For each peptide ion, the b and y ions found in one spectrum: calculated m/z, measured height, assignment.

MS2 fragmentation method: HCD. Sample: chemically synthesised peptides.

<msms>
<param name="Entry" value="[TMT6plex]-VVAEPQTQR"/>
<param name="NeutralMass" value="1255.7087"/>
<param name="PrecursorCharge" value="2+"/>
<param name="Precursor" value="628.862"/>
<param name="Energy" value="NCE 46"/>
<m_z>175.119 303.178 329.239 404.225 428.307 499.344 532.284 628.387 629.337 725.440 758.379 829.416 853.498 928.485</m_z>
<I>75 12 70 8 60 67 2 68 100 3 4 14 4 17</I>
<label>"y(1)" "y(2)" "b(1)" "y(3)" "b(2)" "b(3)" "y(4)" "b(4)" "y(5)" "b(5)" "y(6)" "y(7)" "b(6)" "y(8)"</label>
</msms>

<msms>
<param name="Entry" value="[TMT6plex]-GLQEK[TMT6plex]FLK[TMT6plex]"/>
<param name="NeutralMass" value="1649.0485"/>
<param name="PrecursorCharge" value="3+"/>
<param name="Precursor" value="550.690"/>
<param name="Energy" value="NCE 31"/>
<m_z>287.192 376.276 400.276 489.360 497.347 507.821 528.334 561.868 581.355 625.897 636.428 637.897 657.377 682.439</m_z>
<I>21 78 21 48 100 77 39 29 46 51 44 60 57 30</I>
<label>"b(1)" "y(1)" "b(2)" "y(2)" "y(4)++" "b(5)++" "b(3)" "y(5)++" "b(6)++" "y(6)++" "y(3)" "b(7)++" "b(4)" "y(7)++"</label>
</msms>

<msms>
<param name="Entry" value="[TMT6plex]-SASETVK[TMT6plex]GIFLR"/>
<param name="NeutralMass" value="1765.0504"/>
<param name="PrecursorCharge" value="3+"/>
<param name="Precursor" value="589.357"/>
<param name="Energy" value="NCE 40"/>
<m_z>175.119 288.203 317.202 388.239 435.271 475.271 481.821 531.355 548.355 581.348 581.879 604.314 609.858 646.400 666.400 689.916 705.362 725.435 739.935 796.477 962.635 1162.751 1291.794 1378.826 1449.863</m_z>
<I>100 8 23 17 10 14 5 5 4 25 22 31 82 4 47 9 27 16 29 26 7 4 3 4 2</I>
<label>"y(1)" "y(2)" "b(1)" "b(2)" "y(3)" "b(3)" "y(6)++" "y(7)++" "y(4)" "b(7)++" "y(8)++" "b(4)" "b(8)++" "y(9)++" "b(9)++" "y(10)++" "b(5)" "y(11)++" "b(10)++" "b(11)++" "y(6)" "y(8)" "y(9)" "y(10)" "y(11)"</label>
</msms>

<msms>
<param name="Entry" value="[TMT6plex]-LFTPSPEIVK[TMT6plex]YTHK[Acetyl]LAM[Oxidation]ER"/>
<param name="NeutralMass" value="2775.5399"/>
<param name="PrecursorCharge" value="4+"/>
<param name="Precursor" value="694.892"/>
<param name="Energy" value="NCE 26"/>
<m_z>175.119 343.254 403.215 471.745 490.323 522.234 554.978 591.370 592.673 603.800 635.318 658.048 668.038 714.750 729.400 752.445 775.455 776.124 782.429 785.984 805.424 831.964 867.516 868.150 888.506 918.040 942.483 953.027 986.569 1001.551 1043.530 1045.069</m_z>
<I>11 6 8 20 6 15 13 46 18 7 36 16 100 68 23 11 67 12 24 17 31 26 9 19 10 15 24 12 12 65 10 8</I>
<label>"y(1)" "b(1)" "y(6)++" "y(7)++" "b(2)" "y(4)" "y(11)+++" "b(3)" "y(12)+++" "y(9)++" "y(5)" "b(13)+++" "y(14)+++" "b(14)+++" "y(16)+++" "b(15)+++" "b(5)" "b(16)+++" "y(10)++" "b(10)++" "y(6)" "y(11)++" "b(11)++" "b(18)+++" "y(12)++" "b(12)++" "y(7)" "y(13)++" "b(13)++" "b(7)" "y(8)" "y(15)++"</label>
</msms>

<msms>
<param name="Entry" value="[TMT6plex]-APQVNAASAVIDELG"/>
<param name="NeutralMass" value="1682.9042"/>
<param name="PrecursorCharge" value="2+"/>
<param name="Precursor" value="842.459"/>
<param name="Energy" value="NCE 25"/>
<m_z>189.123 301.207 318.166 526.319 546.277 625.387 739.430 810.467 881.504 968.536 1039.573 1138.642 1251.726 1366.753 1495.795</m_z>
<I>13 22 4 9 13 26 17 35 70 39 74 100 22 13 13</I>
<label>"y(2)" "b(1)" "y(3)" "b(3)" "y(5)" "b(4)" "b(5)" "b(6)" "b(7)" "b(8)" "b(9)" "b(10)" "b(11)" "b(12)" "b(13)"</label>
</msms>

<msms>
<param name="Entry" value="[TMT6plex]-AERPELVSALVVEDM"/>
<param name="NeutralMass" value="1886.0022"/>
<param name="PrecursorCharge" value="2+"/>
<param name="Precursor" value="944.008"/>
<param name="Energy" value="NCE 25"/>
<m_z>150.058 265.085 394.128 430.250 493.196 586.351 591.838 648.380 697.914 747.448 811.969 869.483 925.530 1024.599 1111.631 1182.668 1394.820</m_z>
<I>5 7 5 3 7 4 9 26 75 61 75 100 5 4 3 3 5</I>
<label>"y(1)" "y(2)" "y(3)" "b(2)" "y(4)" "b(3)" "b(9)++" "b(10)++" "b(11)++" "b(12)++" "b(13)++" "b(14)++" "b(6)" "b(7)" "b(8)" "b(9)" "b(11)"</label>
</msms>

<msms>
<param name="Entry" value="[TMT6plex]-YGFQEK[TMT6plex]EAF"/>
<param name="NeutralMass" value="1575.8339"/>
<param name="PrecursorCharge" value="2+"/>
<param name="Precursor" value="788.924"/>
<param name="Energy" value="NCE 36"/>
<m_z>166.086 393.234 450.255 597.323 606.345 670.866 706.385 723.424 725.382 852.466 854.425 980.525 1127.593 1184.615</m_z>
<I>2 47 31 32 32 100 50 46 35 27 46 22 14 69</I>
<label>"y(1)" "b(1)" "b(2)" "b(3)" "b(6)++" "b(7)++" "b(8)++" "y(4)" "b(4)" "y(5)" "b(5)" "y(6)" "y(7)" "y(8)"</label>
</msms>

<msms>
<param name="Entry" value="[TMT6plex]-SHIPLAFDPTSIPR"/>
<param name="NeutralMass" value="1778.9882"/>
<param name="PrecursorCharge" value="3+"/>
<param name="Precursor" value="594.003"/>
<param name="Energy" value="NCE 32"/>
<m_z>175.119 227.634 272.172 284.176 317.202 332.703 335.698 385.256 389.245 393.211 424.763 454.261 472.288 498.297 555.811 567.345 573.336 607.332 664.398 670.388 777.482 785.415 848.519 932.484 995.588 1003.521 1110.615 1116.605 1213.658</m_z>
<I>1 2 7 14 3 24 19 2 31 1 22 60 8 1 12 93 10 11 1 100 4 20 6 24 1 30 5 7 9</I>
<label>"y(1)" "b(2)++" "y(2)" "b(3)++" "b(1)" "b(4)++" "y(6)++" "y(3)" "b(5)++" "y(7)++" "b(6)++" "b(2)" "y(4)" "b(7)++" "b(8)++" "b(3)" "y(5)" "y(11)++" "b(4)" "y(6)" "b(5)" "y(7)" "b(6)" "y(8)" "b(7)" "y(9)" "b(8)" "y(10)" "y(11)"</label>
</msms>

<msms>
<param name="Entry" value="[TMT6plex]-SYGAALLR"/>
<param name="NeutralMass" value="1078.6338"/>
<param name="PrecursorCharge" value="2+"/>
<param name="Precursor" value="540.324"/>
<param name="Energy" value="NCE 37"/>
<m_z>175.119 272.184 288.203 317.202 401.287 472.324 480.266 537.287 543.361 600.383 608.324 679.361 763.446 792.445 905.529</m_z>
<I>81 2 5 15 3 3 6 10 3 12 39 100 17 62 15</I>
<label>"y(1)" "y(5)++" "y(2)" "b(1)" "y(3)" "y(4)" "b(2)" "b(3)" "y(5)" "y(6)" "b(4)" "b(5)" "y(7)" "b(6)" "b(7)"</label>
</msms>

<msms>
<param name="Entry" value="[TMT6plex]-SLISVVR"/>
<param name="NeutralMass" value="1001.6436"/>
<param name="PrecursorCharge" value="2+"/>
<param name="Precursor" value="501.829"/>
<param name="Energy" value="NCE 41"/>
<m_z>175.119 274.187 317.202 430.286 460.288 543.370 573.372 630.402 686.456 729.471</m_z>
<I>100 5 19 49 11 32 9 67 7 16</I>
<label>"y(1)" "y(2)" "b(1)" "b(2)" "y(4)" "b(3)" "y(5)" "b(4)" "y(6)" "b(5)"</label>
</msms>

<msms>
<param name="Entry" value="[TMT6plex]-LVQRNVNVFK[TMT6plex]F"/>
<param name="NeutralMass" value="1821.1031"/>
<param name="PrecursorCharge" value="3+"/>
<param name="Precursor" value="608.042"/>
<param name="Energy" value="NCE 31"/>
<m_z>166.086 343.254 363.745 420.766 442.323 470.301 523.344 527.322 570.381 576.856 626.872 650.390 670.413 690.901 740.435 769.481 883.524 982.592 1053.637 1096.635 1299.773</m_z>
<I>15 24 25 13 21 6 53 36 24 21 7 20 100 15 57 37 43 16 7 12 8</I>
<label>"y(1)" "b(1)" "b(4)++" "b(5)++" "b(2)" "b(6)++" "y(2)" "b(7)++" "b(3)" "b(8)++" "y(8)++" "b(9)++" "y(3)" "y(9)++" "y(10)++" "y(4)" "y(5)" "y(6)" "b(7)" "y(7)" "b(9)"</label>
</msms>

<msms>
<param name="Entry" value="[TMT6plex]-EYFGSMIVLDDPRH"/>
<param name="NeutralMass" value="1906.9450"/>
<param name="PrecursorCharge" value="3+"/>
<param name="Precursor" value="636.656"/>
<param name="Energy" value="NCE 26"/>
<m_z>156.077 205.119 262.632 320.146 376.688 409.231 426.222 482.764 522.276 524.258 548.284 639.284 669.345 726.366 752.369 813.398 851.437 876.945 944.439 964.521 1057.523 1156.591</m_z>
<I>11 6 4 2 17 100 22 7 3 9 2 42 3 5 54 34 45 7 63 8 27 9</I>
<label>"y(1)" "y(3)++" "y(4)++" "y(5)++" "y(6)++" "y(3)" "y(7)++" "y(8)++" "b(2)" "y(4)" "y(9)++" "y(5)" "b(3)" "b(4)" "y(6)" "b(5)" "y(7)" "b(13)++" "b(6)" "y(8)" "b(7)" "b(8)"</label>
</msms>

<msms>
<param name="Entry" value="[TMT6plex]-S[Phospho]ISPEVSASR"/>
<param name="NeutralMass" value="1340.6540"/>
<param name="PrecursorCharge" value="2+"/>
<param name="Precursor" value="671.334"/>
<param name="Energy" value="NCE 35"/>
<m_z>175.119 262.151 333.188 373.196 397.169 420.220 510.253 519.289 597.285 648.331 745.384 823.380 832.416 922.448 945.500 1167.550</m_z>
<I>100 12 14 12 58 26 4 65 14 10 100 28 64 9 60 4</I>
<label>"y(1)" "y(2)" "y(3)" "y(7)++" "b(1)" "y(4)" "b(2)" "y(5)" "b(3)" "y(6)" "y(7)" "b(5)" "y(8)" "b(6)" "y(9)" "b(9)"</label>
</msms>

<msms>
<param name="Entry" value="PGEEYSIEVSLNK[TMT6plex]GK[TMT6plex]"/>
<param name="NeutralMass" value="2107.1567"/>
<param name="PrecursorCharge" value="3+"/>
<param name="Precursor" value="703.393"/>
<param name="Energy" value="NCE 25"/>
<m_z>155.081 284.124 376.276 395.781 413.167 433.297 452.803 509.345 552.861 576.230 602.395 666.916 723.458 766.974 838.441 848.506 905.389 913.027 977.549 1004.457 1006.059</m_z>
<I>9 18 19 5 37 12 16 8 44 17 32 71 36 100 10 67 9 28 23 8 26</I>
<label>"b(2)" "b(3)" "y(1)" "y(3)++" "b(4)" "y(2)" "y(4)++" "y(5)++" "y(6)++" "b(5)" "y(7)++" "y(8)++" "y(9)++" "y(10)++" "b(13)++" "y(11)++" "b(8)" "y(12)++" "y(13)++" "b(9)" "y(14)++"</label>
</msms>